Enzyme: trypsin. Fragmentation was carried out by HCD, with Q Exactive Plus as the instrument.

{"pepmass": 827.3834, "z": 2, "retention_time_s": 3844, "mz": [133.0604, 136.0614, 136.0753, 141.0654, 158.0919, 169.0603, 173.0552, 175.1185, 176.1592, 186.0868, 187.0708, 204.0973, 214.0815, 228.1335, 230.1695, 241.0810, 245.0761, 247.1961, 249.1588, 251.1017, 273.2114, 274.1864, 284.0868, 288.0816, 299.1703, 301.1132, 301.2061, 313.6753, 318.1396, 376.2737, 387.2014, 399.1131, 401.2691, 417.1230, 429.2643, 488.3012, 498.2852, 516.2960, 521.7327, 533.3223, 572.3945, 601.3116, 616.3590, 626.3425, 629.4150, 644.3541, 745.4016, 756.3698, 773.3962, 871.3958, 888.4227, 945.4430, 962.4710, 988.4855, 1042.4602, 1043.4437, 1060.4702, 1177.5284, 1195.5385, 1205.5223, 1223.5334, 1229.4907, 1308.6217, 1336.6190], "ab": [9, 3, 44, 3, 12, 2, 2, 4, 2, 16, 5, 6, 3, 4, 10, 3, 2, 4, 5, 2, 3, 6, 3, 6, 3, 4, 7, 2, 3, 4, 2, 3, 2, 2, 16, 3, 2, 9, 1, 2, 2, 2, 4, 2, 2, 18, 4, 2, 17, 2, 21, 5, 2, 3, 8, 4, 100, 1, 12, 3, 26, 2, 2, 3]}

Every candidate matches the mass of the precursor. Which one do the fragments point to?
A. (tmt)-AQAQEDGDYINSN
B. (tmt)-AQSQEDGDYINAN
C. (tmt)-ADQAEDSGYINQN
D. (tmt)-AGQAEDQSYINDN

B, which is (tmt)-AQSQEDGDYINAN.

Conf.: 99%
Interpreted peaks: y1 (133.0604); immonium Y (136.0753); int DG (173.0552); y2-H2O (186.0868); y2-NH3 (187.0708); y2 (204.0973); int IN (228.1335); tag ion (230.1695); int ED (245.0761); a1 (273.2114); int DGD (288.0816); int INA (299.1703); y3-NH3 (301.1132); b1 (301.2061); y3 (318.1396); a2 (401.2691); int EDGD (417.1230); b2 (429.2643); a3 (488.3012); b3-H2O (498.2852); b3 (516.2960); a4 (616.3590); b4-H2O (626.3425); b4 (644.3541); a5 (745.4016); b5-NH3 (756.3698); b5 (773.3962); b6-NH3 (871.3958); b6 (888.4227); b7 (945.4430); b8-H2O (1042.4602); b8-NH3 (1043.4437); b8 (1060.4702); a9 (1195.5385); b9-H2O (1205.5223); b9 (1223.5334); a10 (1308.6217); b10 (1336.6190)